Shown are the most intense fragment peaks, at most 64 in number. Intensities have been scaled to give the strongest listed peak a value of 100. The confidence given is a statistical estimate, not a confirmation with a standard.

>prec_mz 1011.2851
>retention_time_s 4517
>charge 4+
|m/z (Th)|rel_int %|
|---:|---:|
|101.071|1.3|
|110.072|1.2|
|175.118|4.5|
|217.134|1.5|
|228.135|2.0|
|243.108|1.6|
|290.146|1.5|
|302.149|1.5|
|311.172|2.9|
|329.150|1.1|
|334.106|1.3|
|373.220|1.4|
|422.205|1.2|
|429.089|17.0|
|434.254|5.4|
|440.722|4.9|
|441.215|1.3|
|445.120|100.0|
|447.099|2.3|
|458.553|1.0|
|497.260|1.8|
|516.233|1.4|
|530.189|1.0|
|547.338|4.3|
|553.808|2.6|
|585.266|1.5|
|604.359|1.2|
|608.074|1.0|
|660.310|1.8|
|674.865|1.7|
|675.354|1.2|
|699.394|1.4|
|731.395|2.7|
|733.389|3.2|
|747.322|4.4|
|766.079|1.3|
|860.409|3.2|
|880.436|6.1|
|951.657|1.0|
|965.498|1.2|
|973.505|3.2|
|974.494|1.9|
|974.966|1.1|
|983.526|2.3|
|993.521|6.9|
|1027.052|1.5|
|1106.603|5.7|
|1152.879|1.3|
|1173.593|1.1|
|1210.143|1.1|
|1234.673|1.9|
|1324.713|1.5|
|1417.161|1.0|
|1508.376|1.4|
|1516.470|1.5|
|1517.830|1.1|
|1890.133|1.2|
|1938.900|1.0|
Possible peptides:
1. (+304.21)-ELGEM(+15.99)LLQNLTVQAESPFGVGALTHLLLSGSPEDR	99%
Modifications: an iTRAQ 8-plex tag on the N-terminus and oxidation on M5 | Elemental formula: C170[13C]7H289N46[15N]O58S | Cleavages seen: 16 of 34 | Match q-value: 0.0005 | Protein match: Armadillo repeat-containing protein 5 (Armc5, Q5PQP9) | Location: 617-651 | Neutral mass: 4041.111 Da | Order not shown by the fragments: N9-E15, P17-L26, S29-S31, P32-E33
Ions assigned: 993.521: b6 | 880.436: b5 | 1106.603: b7 | 434.254: b1 | 175.118: y1 | 747.322: y7 | 547.338: b2 | 733.389: b4 | 860.409: y8 | 973.505: y9 | 983.526: y19 2+ | 228.135: internal-VGA | 1234.673: b8 | 974.494: y19-H2O 2+ | 302.149: internal-PFG | 585.266: y5-H2O | 290.146: y2 | 1027.052: y20 2+ | 516.233: y4 | 334.106: internal-GEM(+15.99) | 101.071: imm. Q | 422.205: y8-NH3 2+ | 110.072: imm. H | 604.359: b3 | 329.150: internal-QAE

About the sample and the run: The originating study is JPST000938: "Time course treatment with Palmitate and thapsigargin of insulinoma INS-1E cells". The sample derives from Rattus rattus. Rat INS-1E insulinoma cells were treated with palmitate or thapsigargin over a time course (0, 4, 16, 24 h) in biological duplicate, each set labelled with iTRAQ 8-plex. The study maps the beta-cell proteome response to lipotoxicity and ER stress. Experimental condition: material: INS-1E insulinoma cells; strain: INS-1E. The proteins underwent trypsin digestion. The fragmentation method was HCD, and the measurements were made on LTQ Orbitrap Velos.